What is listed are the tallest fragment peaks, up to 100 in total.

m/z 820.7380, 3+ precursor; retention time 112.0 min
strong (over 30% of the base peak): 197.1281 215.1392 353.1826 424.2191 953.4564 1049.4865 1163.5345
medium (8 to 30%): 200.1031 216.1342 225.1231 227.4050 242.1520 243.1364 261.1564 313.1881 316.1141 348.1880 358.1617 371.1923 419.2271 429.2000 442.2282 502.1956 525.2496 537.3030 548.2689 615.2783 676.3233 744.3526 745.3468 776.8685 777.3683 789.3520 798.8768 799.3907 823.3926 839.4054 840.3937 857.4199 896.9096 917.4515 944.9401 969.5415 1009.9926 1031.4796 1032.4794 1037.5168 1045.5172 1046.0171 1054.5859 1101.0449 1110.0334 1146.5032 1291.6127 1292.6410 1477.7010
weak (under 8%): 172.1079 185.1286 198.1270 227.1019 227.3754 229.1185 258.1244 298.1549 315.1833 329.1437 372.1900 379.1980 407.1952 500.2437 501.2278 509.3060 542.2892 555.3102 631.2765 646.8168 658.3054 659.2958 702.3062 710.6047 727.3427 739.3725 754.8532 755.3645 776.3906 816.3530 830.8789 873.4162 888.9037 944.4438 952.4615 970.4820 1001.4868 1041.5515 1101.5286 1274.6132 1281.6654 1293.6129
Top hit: ELQAIIDEAWKNPEFQEASKN [99%]
PTMs: none
Molecular formula: C109H166N28O37
Theoretical neutral mass: 2459.1969 Da
Precursor mass error: -1.9 ppm
Share of listed intensity explained: 71%
Bonds covered: 16 of 20
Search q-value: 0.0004
Protein match: L-lactate dehydrogenase (ldh, Q04K99)
Fragment ions:
261.16  y2
348.19  y3
419.23  y4
548.27  y5
676.32  y6
823.39  y7
1049.49  y9
525.25  y9^2
1163.53  y10
1291.61  y11
1477.70  y12
839.41  y14^2
896.91  y15^2
953.46  y16^2
1009.99  y17^2
1045.52  y18^2
243.14  b2
371.19  b3
442.23  b4
555.31  b5
658.31  y6-18
659.30  y6-17
1031.48  y9-18
1032.48  y9-17
1146.50  y10-17
1274.61  y11-17
830.88  y14-17^2
944.44  y16-18^2
944.94  y16-17^2
1001.49  y17-17^2
1101.04  y19-17^2
225.12  b2-18
353.18  b3-18
424.22  b4-18
537.30  b5-18
215.14  a2
172.11  internal QA-28
185.13  internal AI
200.10  internal QA
216.13  internal SK
227.10  internal PE
229.12  internal ID
242.15  internal LQ
258.12  internal AW
313.19  internal LQA
315.18  internal WK
316.11  internal DEA
329.14  internal QEA
358.16  internal IDE
429.20  internal IDEA
502.20  internal DEAW
631.28  internal PEFQE
702.31  internal PEFQEA
1046.02  y18^2 M+1

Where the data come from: organism=Streptococcus pneumoniae D39. The study examines how the conserved streptococcal S protein (Ess) coordinates cell wall repair and modification in Streptococcus pneumoniae. Proteins interacting with the S protein were identified by GFP-Trap pull-down of a GFP-Ess fusion strain compared with a strain expressing GFP alone as a negative control, followed by LC-MS/MS. Conditions of this sample: strain: D39; material: cell lysate; medium: C+Y medium; time: exponential phase (OD600 0.2); extract: GFP-Trap pull-down. Proteins were proteolysed with trypsin. The spectra were recorded on Orbitrap Exploris 480.